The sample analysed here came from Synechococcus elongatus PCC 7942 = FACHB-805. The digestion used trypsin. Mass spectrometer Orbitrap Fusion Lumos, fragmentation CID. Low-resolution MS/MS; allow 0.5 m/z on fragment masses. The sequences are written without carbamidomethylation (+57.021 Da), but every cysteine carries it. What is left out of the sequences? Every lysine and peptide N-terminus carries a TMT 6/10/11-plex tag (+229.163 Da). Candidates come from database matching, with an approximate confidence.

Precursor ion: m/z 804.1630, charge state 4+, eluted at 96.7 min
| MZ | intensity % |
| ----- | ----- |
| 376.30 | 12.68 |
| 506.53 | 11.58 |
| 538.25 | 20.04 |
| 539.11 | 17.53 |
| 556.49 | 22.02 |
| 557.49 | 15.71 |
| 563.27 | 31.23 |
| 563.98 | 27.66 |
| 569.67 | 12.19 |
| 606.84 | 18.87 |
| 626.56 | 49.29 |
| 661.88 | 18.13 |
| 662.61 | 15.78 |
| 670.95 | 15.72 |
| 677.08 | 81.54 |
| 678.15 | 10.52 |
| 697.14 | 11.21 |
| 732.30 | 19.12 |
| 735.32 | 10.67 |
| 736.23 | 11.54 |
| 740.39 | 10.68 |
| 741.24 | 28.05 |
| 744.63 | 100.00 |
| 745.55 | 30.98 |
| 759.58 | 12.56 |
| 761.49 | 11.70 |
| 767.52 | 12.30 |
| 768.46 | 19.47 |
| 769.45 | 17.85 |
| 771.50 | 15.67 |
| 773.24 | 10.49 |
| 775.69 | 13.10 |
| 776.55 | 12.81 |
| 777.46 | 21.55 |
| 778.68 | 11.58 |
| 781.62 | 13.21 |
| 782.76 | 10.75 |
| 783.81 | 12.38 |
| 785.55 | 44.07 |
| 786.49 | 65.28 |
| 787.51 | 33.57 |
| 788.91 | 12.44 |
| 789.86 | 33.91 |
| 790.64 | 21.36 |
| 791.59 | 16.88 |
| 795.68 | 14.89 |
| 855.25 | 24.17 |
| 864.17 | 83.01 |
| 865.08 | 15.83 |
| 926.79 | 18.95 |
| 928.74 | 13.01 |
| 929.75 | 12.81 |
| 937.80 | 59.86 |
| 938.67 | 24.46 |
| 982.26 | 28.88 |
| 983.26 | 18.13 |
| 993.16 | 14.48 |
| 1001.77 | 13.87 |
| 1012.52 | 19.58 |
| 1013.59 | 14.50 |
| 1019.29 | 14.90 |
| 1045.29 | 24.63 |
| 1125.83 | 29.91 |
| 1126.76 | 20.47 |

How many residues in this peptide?
24 residues long.

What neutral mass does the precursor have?
The neutral mass is 3212.623 Da, from (m/z − 1.00728) × 4.

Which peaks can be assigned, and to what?
376.30 (y1) | 626.56 (y9^2) | 677.08 (y10^2) | 864.17 (y13^2) | 937.80 (y14^2) | 1001.77 (y15^2) | 1045.29 (y16^2) | 1012.52 (b7) | 982.26 (b15^2) | 1013.59 (b7 isotope)

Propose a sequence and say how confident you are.
EFFGSSQLSQFMDQTNPLAELTHK
How sure: firm
Other candidates: none in contention

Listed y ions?
y1, y9, y10, y13, y14, y15 and y16.

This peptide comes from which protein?
DNA-directed RNA polymerase subunit beta (rpoB, Q31N17), residues 365 to 388; it is shared, with other genes numbering 1.

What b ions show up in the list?
b7 and b15.

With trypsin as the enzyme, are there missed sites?
No missed cleavages.